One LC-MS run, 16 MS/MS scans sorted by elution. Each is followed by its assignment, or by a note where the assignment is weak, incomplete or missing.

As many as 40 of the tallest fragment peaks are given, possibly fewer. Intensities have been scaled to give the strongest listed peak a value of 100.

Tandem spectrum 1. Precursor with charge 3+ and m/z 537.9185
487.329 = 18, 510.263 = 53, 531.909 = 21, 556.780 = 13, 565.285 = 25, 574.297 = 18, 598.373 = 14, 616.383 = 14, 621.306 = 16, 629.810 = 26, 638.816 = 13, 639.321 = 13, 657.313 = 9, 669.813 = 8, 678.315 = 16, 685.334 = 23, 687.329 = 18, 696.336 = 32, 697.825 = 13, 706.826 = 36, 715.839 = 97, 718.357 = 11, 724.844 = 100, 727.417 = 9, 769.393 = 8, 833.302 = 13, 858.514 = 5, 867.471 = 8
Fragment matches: 487.329 (y4) | 616.383 (y5) | 769.393 (y6) | 510.263 (y8(2+)) | 574.297 (y9(2+)) | 638.816 (y10(2+)) | 696.336 (y11(2+)) | 724.844 (y12(2+)) | 598.373 (y5-H2O) | 565.285 (y9-H2O(2+)) | 629.810 (y10-H2O(2+)) | 687.329 (y11-H2O(2+)) | 715.839 (y12-H2O(2+)) | 531.909 (precursor-H2O(3+)) | 639.321 (y10(2+) 13C)
Match: YGDEQHLEEALKR plus an aluminium ion in place of three protons (+23.958 Da), site not determined
Posterior probability: 0.90

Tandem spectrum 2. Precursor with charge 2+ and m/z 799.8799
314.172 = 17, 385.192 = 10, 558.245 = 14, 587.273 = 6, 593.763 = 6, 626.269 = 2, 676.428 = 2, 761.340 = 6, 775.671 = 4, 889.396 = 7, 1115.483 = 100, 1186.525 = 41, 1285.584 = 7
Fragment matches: 587.273 (y5) | 889.396 (y7) | 1115.483 (y9) | 558.245 (y9(2+)) | 1186.525 (y10) | 593.763 (y10(2+)) | 1285.584 (y11) | 314.172 (b3)
Match: VDVVAPEQC[+71.0371]PEEGR
Posterior probability: 0.40

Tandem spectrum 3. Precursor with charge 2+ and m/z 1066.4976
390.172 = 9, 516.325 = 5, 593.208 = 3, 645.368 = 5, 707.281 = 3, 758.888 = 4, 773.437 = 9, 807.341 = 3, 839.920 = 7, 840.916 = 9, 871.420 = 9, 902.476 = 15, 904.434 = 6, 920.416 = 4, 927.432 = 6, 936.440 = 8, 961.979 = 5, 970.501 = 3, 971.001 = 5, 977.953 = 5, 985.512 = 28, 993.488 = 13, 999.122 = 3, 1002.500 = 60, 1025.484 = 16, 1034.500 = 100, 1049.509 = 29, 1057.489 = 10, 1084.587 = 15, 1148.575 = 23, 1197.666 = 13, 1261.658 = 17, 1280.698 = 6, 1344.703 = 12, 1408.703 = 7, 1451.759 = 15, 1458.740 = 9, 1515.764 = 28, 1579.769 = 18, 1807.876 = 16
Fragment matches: 516.325 (y4) | 645.368 (y5) | 773.437 (y6) | 902.476 (y7) | 1408.703 (y11) | 1579.769 (y13) | 936.440 (y15(2+)) | 390.172 (b3) | 927.432 (y15-H2O(2+)) | 707.281 (b6-NH3) | 904.434 (b8-CH4SO) | 1034.500 (precursor-CH4SO(2+)) | 1057.489 (precursor-H2O(2+))
Match: LM[+15.9949]EYGNMLVM[+31.9898]EQENVKR
Posterior probability: 0.45
Other possibilities: LM[+15.9949]EYGNM[+31.9898]LVMEQENVKR 0.40
Too few site-determining ions to place the modification firmly.

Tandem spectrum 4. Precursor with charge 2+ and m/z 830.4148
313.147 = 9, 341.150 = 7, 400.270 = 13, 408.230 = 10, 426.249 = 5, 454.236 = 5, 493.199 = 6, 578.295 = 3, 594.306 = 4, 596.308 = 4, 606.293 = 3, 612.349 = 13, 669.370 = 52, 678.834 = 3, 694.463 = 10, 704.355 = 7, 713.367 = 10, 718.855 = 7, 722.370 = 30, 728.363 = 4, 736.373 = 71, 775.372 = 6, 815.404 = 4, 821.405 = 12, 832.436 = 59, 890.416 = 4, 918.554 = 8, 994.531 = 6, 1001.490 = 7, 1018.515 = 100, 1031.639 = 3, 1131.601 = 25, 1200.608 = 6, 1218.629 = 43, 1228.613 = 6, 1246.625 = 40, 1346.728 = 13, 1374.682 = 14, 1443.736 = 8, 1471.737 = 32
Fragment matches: 400.270 (y3) | 612.349 (y5) | 669.370 (y6) | 832.436 (y7) | 1018.515 (y8) | 1131.601 (y9) | 1246.625 (y10) | 1374.682 (y11) | 1471.737 (y12) | 736.373 (y12(2+)) | 815.404 (y7-NH3) | 1001.490 (y8-NH3) | 1228.613 (y10-H2O) | 821.405 (precursor-H2O(2+)) | 341.150 (internal PQS[+27.9949])
Match: STPQS[+27.9949]IWYGPDRPK
Posterior probability: 0.90
Precursor error: +5.9 ppm; Bond coverage: 9 of 13

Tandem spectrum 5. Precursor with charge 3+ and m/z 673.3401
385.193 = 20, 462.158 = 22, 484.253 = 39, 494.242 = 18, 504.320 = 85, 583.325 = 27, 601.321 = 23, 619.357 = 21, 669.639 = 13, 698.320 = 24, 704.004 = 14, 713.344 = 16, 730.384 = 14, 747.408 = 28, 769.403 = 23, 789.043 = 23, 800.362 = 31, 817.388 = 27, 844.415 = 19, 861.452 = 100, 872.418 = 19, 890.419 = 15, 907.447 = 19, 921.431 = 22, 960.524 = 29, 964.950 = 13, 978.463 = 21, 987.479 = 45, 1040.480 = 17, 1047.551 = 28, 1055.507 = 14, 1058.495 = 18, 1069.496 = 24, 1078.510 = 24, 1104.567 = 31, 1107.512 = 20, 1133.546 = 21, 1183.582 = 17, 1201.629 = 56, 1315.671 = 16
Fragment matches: 504.320 (y4) | 747.408 (y6) | 861.452 (y7) | 960.524 (y8) | 1047.551 (y9) | 1104.567 (y10) | 1201.629 (y11) | 601.321 (y11(2+)) | 1315.671 (y12) | 817.388 (b6) | 1058.495 (b9) | 730.384 (y6-NH3) | 800.362 (b6-NH3) | 1040.480 (b9-H2O)
Match: W[+31.9898]QDIKNPGSVNQDPIFK
Posterior probability: 0.85
Precursor error: +3.9 ppm; Bond coverage: 8 of 16

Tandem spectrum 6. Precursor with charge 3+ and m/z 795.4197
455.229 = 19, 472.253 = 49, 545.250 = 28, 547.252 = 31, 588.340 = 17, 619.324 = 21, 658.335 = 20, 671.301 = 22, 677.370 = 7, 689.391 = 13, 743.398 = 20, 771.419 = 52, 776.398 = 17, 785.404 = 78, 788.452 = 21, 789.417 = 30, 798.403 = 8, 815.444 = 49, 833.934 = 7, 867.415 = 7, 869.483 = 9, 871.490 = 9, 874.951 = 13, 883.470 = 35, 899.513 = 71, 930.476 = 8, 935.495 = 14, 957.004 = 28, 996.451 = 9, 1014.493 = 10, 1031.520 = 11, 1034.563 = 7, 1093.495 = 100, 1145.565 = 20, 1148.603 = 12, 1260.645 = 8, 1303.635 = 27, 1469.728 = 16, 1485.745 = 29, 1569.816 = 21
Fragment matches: 472.253 (y4) | 619.324 (y5) | 815.444 (y7) | 930.476 (y8) | 1031.520 (y9) | 1145.565 (y10) | 1485.745 (y14) | 545.250 (b4) | 658.335 (b5) | 771.419 (b6) | 899.513 (b7) | 677.370 (b12(2+)) | 1569.816 (b14) | 785.404 (b14(2+)) | 833.934 (b15(2+)) | 883.470 (b16(2+)) | 957.004 (b17(2+)) | 455.229 (y4-NH3) | 1014.493 (y9-NH3) | 776.398 (b14-H2O(2+)) | 874.951 (b16-NH3(2+)) | 789.417 (precursor-H2O(3+))
Match: RW[+15.9949]ADIIKPGSVNTDPVFPNNK
Posterior probability: 0.70

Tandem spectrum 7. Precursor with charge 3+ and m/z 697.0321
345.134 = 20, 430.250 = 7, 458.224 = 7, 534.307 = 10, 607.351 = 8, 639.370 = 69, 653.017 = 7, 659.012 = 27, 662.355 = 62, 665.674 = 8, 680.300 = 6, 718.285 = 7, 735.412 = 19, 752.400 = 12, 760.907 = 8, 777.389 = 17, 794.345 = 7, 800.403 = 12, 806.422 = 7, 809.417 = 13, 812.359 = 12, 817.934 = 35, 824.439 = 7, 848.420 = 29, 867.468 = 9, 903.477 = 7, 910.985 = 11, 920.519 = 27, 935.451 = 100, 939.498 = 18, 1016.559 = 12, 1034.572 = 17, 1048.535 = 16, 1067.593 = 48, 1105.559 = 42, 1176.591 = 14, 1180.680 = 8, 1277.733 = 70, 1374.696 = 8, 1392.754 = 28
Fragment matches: 607.351 (y5) | 735.412 (y6) | 920.519 (y7) | 1067.593 (y8) | 534.307 (y8(2+)) | 1180.680 (y9) | 1277.733 (y10) | 639.370 (y10(2+)) | 1392.754 (y11) | 760.907 (y12(2+)) | 817.934 (y13(2+)) | 867.468 (y14(2+)) | 910.985 (y15(2+)) | 939.498 (y16(2+)) | 812.359 (b8) | 752.400 (y12-NH3(2+)) | 809.417 (y13-NH3(2+)) | 680.300 (b7-NH3) | 794.345 (b8-H2O)
Match: NPGSVNQDPIFK[+57.0215]QYSLPK
Posterior probability: 0.90
Precursor error: +5.0 ppm; Bond coverage: 12 of 17

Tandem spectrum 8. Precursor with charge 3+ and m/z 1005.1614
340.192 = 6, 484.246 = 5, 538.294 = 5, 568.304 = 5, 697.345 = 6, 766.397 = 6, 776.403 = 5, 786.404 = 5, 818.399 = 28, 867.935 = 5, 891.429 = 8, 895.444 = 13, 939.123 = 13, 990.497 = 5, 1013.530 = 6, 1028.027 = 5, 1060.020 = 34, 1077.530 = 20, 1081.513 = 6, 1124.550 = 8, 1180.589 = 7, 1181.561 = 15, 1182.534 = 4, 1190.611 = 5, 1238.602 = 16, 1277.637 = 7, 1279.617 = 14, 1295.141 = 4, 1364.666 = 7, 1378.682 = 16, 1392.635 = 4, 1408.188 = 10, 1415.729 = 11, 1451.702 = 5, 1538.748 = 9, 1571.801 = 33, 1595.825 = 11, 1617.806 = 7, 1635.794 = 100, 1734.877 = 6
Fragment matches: 776.403 (y7) | 891.429 (y8) | 990.497 (y9) | 1077.530 (y10) | 1190.611 (y11) | 1277.637 (y12) | 1364.666 (y13) | 1451.702 (y14) | 1538.748 (y15) | 1635.794 (y16) | 818.399 (y16(2+)) | 1734.877 (y17) | 867.935 (y17(2+)) | 1060.020 (y21(2+)) | 1124.550 (y22(2+)) | 1238.602 (y24(2+)) | 1295.141 (y25(2+)) | 1408.188 (y27(2+)) | 939.123 (y27(3+)) | 538.294 (b5) | 766.397 (b7) | 895.444 (b8) | 1279.617 (b12) | 1378.682 (b13) | 1013.530 (y10-CH4SO) | 1571.801 (y16-CH4SO) | 1617.806 (y16-H2O) | 786.404 (y16-CH4SO(2+)) | 1028.027 (y21-CH4SO(2+)) | 484.246 (internal PASEV) | 568.304 (internal PEILD) | 697.345 (internal PEILDE)
Match: PTPEILDEPASEVPSSSSISVDADKM[+15.9949]APK
Posterior probability: 0.90
Other possibilities: PTPEILDEPASEVPSSSSISVDADKMAP[+15.9949]K 0.10
Too few site-determining ions to place the modification firmly.
Precursor error: +4.6 ppm; Bond coverage: 16 of 28; From protein: Small ribosomal subunit protein uS10c (RPS10, Q9LK61); Position in protein: 64-92; Organism: Arabidopsis thaliana

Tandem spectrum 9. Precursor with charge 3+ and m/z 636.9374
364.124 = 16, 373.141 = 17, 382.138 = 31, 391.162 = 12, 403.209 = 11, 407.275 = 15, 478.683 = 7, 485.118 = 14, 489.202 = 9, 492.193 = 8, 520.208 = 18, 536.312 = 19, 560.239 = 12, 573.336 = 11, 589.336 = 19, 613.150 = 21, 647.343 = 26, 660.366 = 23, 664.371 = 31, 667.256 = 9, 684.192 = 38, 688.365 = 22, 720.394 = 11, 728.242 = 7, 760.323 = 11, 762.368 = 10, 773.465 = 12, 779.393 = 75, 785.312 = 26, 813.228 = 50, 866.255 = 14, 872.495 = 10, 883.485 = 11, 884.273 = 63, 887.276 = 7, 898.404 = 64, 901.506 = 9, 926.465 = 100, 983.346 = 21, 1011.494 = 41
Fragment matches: 407.275 (y3) | 536.312 (y4) | 664.371 (y5) | 779.393 (y6) | 926.465 (y7) | 613.150 (b5) | 684.192 (b6) | 813.228 (b7) | 884.273 (b8) | 983.346 (b9) | 647.343 (y5-NH3) | 762.368 (y6-NH3) | 866.255 (b8-H2O) | 373.141 (internal DQE) | 391.162 (internal FDQ) | 520.208 (internal FDQE)
Match: APDFEAEAVFDQEFIK with an iron(III) ion in place of three protons (+52.911 Da) (unlocalised)
Posterior probability: 0.90

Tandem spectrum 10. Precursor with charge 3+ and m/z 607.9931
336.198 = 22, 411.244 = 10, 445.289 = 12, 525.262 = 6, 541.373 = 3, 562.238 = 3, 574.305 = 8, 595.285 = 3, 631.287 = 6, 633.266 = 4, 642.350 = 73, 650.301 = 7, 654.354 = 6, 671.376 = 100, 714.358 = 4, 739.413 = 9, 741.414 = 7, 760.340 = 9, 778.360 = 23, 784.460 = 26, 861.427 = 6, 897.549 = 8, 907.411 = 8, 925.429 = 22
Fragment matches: 671.376 (y6) | 784.460 (y7) | 897.549 (y8) | 650.301 (b6) | 778.360 (b8) | 925.429 (b9) | 654.354 (y6-NH3) | 714.358 (b8-CH4SO) | 861.427 (b9-CH4SO) | 907.411 (b9-H2O)
Match: W[+3.9949]AM[+15.9949]LGAAGFIIPEALNK
Posterior probability: 0.35

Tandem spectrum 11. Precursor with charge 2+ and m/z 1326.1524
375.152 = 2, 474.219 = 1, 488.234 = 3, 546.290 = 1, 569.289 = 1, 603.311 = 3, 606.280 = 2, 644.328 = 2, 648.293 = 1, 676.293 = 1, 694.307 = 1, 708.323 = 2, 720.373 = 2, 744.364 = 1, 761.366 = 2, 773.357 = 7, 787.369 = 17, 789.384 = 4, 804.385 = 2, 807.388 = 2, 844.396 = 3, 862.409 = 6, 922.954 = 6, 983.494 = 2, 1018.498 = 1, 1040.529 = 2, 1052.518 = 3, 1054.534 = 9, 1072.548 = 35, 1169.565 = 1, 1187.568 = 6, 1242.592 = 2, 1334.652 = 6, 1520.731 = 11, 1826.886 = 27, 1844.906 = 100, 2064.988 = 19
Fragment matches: 546.290 (y6) | 603.311 (y7) | 862.409 (y9) | 1072.548 (y11) | 1187.568 (y12) | 1334.652 (y13) | 1520.731 (y14) | 1844.906 (y18) | 922.954 (y18(2+)) | 2064.988 (y20) | 488.234 (b5) | 644.328 (b7) | 807.388 (b8) | 1018.498 (b11) | 787.369 (y8-H2O) | 844.396 (y9-H2O) | 1054.534 (y11-H2O) | 1169.565 (y12-H2O) | 1826.886 (y18-H2O) | 569.289 (b6-H2O) | 789.384 (b8-H2O) | 375.152 (internal TGTD)
Match: LTGTDVGYPGGLWFDPLGW[+15.9949]GSGSPAK
Posterior probability: 0.40

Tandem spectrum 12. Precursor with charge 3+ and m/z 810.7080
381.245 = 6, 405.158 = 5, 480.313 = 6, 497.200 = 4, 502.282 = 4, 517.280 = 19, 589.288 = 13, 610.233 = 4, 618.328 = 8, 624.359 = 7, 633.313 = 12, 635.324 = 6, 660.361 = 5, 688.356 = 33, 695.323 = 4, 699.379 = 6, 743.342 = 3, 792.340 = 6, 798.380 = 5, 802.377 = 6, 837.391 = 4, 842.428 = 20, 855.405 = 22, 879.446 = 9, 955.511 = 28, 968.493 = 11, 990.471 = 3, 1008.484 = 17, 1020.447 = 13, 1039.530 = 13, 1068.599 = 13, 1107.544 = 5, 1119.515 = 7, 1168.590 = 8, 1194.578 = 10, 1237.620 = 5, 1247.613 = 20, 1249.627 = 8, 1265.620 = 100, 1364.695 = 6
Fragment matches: 517.280 (y4) | 618.328 (y5) | 879.446 (y7) | 1008.484 (y8) | 1107.544 (y9) | 1194.578 (y10) | 695.323 (b5) | 990.471 (y8-H2O) | 589.288 (y10-NH3(2+)) | 802.377 (y14-H2O(2+)) | 792.340 (b6-NH3)
Match: WVDFFNPDSQSVEW[+3.9949]ATPWSK
Posterior probability: 0.40

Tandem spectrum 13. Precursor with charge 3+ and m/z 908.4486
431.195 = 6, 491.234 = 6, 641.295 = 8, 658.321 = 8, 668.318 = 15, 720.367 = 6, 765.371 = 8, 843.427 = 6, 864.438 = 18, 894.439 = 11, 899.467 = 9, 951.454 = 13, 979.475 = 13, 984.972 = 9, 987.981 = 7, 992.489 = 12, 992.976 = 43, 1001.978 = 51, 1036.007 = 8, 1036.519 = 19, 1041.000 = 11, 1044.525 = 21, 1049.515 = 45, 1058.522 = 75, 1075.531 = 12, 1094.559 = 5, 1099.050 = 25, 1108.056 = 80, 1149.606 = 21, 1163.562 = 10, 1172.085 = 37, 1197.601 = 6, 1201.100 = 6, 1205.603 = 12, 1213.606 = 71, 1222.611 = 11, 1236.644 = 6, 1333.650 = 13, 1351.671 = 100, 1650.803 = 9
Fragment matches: 1333.650 (y22(2+)) | 431.195 (b4) | 658.321 (b6) | 899.467 (b8) | 1036.519 (b9) | 1149.606 (b10) | 1236.644 (b11) | 1351.671 (b12) | 1650.803 (b14) | 894.439 (b15(2+)) | 951.454 (b16(2+)) | 1001.978 (b17(2+)) | 1058.522 (b18(2+)) | 1108.056 (b19(2+)) | 1172.085 (b20(2+)) | 1222.611 (b21(2+)) | 641.295 (b6-NH3) | 992.976 (b17-H2O(2+)) | 1049.515 (b18-H2O(2+)) | 1099.050 (b19-H2O(2+)) | 1163.562 (b20-NH3(2+)) | 1213.606 (b21-H2O(2+)) | 765.371 (internal PW[+15.9949]HNTI)
Match: GPFENLLQHLSDPW[+15.9949]HNTIVQTFN
Posterior probability: 0.50
Other possibilities: GPFENLLQHLSDP[+15.9949]WHNTIVQTFN 0.15; GPFENLLQHLSDPWH[+15.9949]NTIVQTFN 0.10
Too few site-determining ions to place the modification firmly.

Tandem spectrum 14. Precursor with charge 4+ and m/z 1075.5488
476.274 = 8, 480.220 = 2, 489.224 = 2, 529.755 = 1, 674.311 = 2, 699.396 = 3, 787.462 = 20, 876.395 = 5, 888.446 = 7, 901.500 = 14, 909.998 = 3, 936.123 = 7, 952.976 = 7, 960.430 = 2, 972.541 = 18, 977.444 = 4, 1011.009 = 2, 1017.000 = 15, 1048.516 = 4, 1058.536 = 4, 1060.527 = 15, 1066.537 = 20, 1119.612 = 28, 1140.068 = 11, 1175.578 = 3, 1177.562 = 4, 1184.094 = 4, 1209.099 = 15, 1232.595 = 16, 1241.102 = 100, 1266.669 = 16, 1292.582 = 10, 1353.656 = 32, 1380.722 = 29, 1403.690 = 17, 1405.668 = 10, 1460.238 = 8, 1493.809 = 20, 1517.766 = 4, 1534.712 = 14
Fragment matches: 476.274 (y4) | 787.462 (y7) | 901.500 (y8) | 972.541 (y9) | 1119.612 (y10) | 1266.669 (y11) | 1380.722 (y12) | 1493.809 (y13) | 876.395 (b7) | 977.444 (b8) | 489.224 (b8(2+)) | 1177.562 (b10) | 1292.582 (b11) | 1405.668 (b12) | 1534.712 (b13) | 888.446 (b15(2+)) | 952.976 (b16(2+)) | 1017.000 (b17(2+)) | 1066.537 (b18(2+)) | 1140.068 (b19(2+)) | 1241.102 (b21(2+)) | 1353.656 (b23(2+)) | 1060.527 (b27(3+)) | 480.220 (b8-H2O(2+)) | 529.755 (b9-H2O(2+)) | 1232.595 (b21-NH3(2+))
Match: RNDTM[+15.9949]ELTVTDIEKLEQVFSDPQVLNFFANPTITVEK as its M+1 isotope
Posterior probability: 0.85
Bond coverage: 21 of 36; From protein: ATP synthase subunit delta, chloroplastic (ATPD, Q9SSS9); Position in protein: 65-101; Organism: Arabidopsis thaliana

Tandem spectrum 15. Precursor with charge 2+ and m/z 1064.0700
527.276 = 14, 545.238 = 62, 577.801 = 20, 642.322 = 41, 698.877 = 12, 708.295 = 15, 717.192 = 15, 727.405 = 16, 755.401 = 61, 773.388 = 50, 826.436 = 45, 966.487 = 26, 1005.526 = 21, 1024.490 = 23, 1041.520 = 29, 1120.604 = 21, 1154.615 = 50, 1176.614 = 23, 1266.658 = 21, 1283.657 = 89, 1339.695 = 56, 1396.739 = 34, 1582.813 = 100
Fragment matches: 527.276 (b4) | 642.322 (b5) | 755.401 (b6) | 826.436 (b7) | 1041.520 (b9) | 1154.615 (b10) | 577.801 (b10(2+)) | 1283.657 (b11) | 1396.739 (b12) | 698.877 (b12(2+)) | 1582.813 (b14) | 1024.490 (b9-NH3) | 727.405 (a6)
Match: [+27.9949]-KQLEDIASQLELGEIQLAT
Posterior probability: 0.70
Other possibilities: K[+27.9949]QLEDIASQLELGEIQLAT 0.05
Too few site-determining ions to place the modification firmly.

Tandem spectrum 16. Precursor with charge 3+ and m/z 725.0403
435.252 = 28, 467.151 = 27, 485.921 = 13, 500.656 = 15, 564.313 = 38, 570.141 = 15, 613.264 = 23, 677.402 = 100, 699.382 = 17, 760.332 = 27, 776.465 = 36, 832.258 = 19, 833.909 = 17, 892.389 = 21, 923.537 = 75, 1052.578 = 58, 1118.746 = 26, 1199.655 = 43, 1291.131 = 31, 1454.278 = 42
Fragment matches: 564.313 (y4) | 677.402 (y5) | 776.465 (y6) | 923.537 (y7) | 1052.578 (y8) | 1199.655 (y9)
Match: TIPTDGQNFFEFVLEFIR
Posterior probability: 0.90
Precursor error: +4.6 ppm; Bond coverage: 6 of 17

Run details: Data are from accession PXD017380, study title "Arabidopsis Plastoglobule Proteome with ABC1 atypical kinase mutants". Material from Arabidopsis thaliana was analysed. Conditions of this sample: strain: Col-0; time: 2.5 weeks growth; medium: soil, 16 hour photoperiod. Protein digestion was performed with trypsin. Instrument for these spectra: Q Exactive.